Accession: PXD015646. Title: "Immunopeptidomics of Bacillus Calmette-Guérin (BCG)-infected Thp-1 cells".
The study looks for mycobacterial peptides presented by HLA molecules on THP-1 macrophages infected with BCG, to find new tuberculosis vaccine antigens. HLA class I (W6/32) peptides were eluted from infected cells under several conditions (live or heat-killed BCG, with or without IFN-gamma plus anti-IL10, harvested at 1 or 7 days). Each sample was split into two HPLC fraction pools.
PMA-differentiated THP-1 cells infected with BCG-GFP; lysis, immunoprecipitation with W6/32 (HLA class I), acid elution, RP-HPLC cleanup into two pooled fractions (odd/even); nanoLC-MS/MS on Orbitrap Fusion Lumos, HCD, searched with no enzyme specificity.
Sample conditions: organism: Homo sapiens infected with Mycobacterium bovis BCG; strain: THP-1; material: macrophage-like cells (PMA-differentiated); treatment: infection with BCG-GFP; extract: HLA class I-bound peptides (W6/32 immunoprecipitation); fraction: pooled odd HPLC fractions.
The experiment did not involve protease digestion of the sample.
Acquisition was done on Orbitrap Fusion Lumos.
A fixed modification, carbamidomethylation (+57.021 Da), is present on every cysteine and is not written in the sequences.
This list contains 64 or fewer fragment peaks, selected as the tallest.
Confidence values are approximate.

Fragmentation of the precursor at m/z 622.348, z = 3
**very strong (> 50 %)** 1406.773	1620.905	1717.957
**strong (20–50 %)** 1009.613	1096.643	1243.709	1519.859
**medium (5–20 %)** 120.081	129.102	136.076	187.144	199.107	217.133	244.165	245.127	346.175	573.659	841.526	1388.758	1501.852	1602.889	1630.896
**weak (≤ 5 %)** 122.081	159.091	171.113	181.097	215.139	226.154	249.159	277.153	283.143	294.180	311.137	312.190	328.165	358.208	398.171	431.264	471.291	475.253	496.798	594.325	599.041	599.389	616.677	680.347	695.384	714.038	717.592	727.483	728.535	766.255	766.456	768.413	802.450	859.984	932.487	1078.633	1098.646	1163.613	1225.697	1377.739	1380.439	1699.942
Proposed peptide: FPTIYFSPANKKLNPK
Estimated confidence: high, 99%
Mods: none; Elemental formula: C90H137N21O22; Backbone bonds with an ion: 13 of 15; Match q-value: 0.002; Residues the ladder does not order: P8-A9, P15-K16
Peak identities:
mz,ion
120.081,imm(F)
129.102,y1-H2O
136.076,imm(Y)
171.113,internal-PT-CO
181.097,internal-PT-H2O
187.144,internal-TI-CO
199.107,internal-PT
215.139,internal-TI
217.133,a2
226.154,y2-H2O
244.165,y2
245.127,b2
249.159,internal-IY-CO
277.153,internal-IY
283.143,internal-YF-CO
294.180,internal-PTI-H2O
311.137,internal-YF
312.190,internal-PTI
328.165,b3-H2O
346.175,b3
358.208,y3
398.171,internal-YFS
471.291,y4
475.253,internal-PTIY
496.798,y9-NH3++
599.389,y5
616.677,parent-NH3+++
695.384,y12-NH3++
727.483,y6
841.526,y7
1009.613,y9
1078.633,y10-H2O
1096.643,y10
1225.697,y11-H2O
1243.709,y11
1388.758,y12-H2O
1406.773,y12
1501.852,y13-H2O
1519.859,y13
1602.889,y14-H2O
1620.905,y14
1699.942,y15-H2O
1717.957,y15